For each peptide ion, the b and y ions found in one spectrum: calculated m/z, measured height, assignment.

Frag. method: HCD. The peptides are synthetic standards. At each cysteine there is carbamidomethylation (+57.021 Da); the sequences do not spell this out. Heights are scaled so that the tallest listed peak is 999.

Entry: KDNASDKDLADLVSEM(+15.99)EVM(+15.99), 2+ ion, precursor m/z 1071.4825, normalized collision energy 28
166.053 470 y(1)
244.129 120 b(2)
265.122 609 y(2)
394.164 130 y(3)
429.209 80 b(4)
516.241 90 b(5)
541.200 430 y(4)
631.268 470 b(6)
643.815 70 b(12)^2
670.242 100 y(5)
736.865 60 b(14)^2
757.274 589 y(6)
759.363 260 b(7)
801.386 120 b(15)^2
856.343 270 y(7)
857.382 40 y(15)^2
874.390 250 b(8)
874.904 260 b(16)^2
939.425 999 b(17)^2
949.922 40 y(17)^2
969.427 180 y(8)
987.474 350 b(9)
988.959 759 b(18)^2
1058.511 410 b(10)
1084.454 40 y(9)
1155.491 80 y(10)
1173.538 390 b(11)
1268.575 60 y(11)
1286.622 290 b(12)
1385.691 609 b(13)
1472.723 40 b(14)

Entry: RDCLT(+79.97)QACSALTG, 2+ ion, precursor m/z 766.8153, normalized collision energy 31
177.087 889 y(2)
272.135 160 b(2)
290.171 300 y(3)
463.184 999 b(7)^2
545.250 430 b(4)
854.323 519 b(6)
925.360 909 b(7)
1243.460 719 b(10)

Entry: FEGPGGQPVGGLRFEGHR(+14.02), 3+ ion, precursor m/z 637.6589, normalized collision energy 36
189.135 410 y(1)
277.118 170 b(2)
334.140 60 b(3)
383.215 100 y(3)
512.258 20 y(4)
521.781 120 y(9)^2
571.315 60 y(10)^2
619.841 999 y(11)^2
659.326 50 y(5)
683.871 80 y(12)^2
712.381 240 y(13)^2
740.892 599 y(14)^2
789.418 200 y(15)^2
817.929 519 y(16)^2
882.450 100 y(17)^2
1252.643 20 b(13)

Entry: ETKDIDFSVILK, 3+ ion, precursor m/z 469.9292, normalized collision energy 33
147.113 529 y(1)
236.678 30 y(4)^2
260.197 889 y(2)
280.194 10 y(5)^2
353.729 40 y(6)^2
359.193 10 b(3)
373.281 709 y(3)
472.349 559 y(4)
474.219 90 b(4)
559.381 999 y(5)
587.304 50 b(5)
589.345 20 y(10)^2
639.869 10 y(11)^2
702.330 190 b(6)
706.450 350 y(6)
821.477 90 y(7)
849.399 10 b(7)
934.561 10 y(8)
1049.588 30 y(9)

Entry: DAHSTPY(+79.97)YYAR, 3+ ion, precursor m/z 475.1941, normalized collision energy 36
175.119 599 y(1)
187.071 20 b(2)
205.113 10 y(3)^2
246.156 500 y(2)
286.645 10 y(4)^2
305.135 20 b(6)^2
324.130 380 b(3)
409.219 889 y(3)
411.162 180 b(4)
456.686 430 y(6)^2
512.210 250 b(5)
572.283 999 y(4)
815.312 400 y(5)
852.292 90 b(7)
912.365 70 y(6)

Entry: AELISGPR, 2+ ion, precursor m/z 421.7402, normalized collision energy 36
175.119 70 y(1)
201.087 689 b(2)
272.172 40 y(2)
314.171 110 b(3)
329.193 160 y(3)
386.222 20 y(7)^2
416.225 999 y(4)
529.309 579 y(5)
642.393 539 y(6)
771.436 30 y(7)

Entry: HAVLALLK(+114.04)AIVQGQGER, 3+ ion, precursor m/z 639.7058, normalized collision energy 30
175.119 110 y(1)
209.103 260 b(2)
308.172 130 b(3)
361.183 80 y(3)
387.199 40 y(7)^2
421.256 120 b(4)
480.803 100 b(8)^2
489.242 40 y(4)
492.293 320 b(5)
516.322 80 b(9)^2
546.263 549 y(5)
572.864 110 b(10)^2
600.328 170 y(10)^2
605.377 679 b(6)
622.398 50 b(11)^2
656.870 90 y(11)^2
674.322 769 y(6)
713.412 30 y(12)^2
718.461 659 b(7)
773.390 999 y(7)
805.473 40 y(14)^2
855.007 70 y(15)^2
886.474 629 y(8)
957.511 809 y(9)
960.599 80 b(8)
1031.636 80 b(9)
1199.649 110 y(10)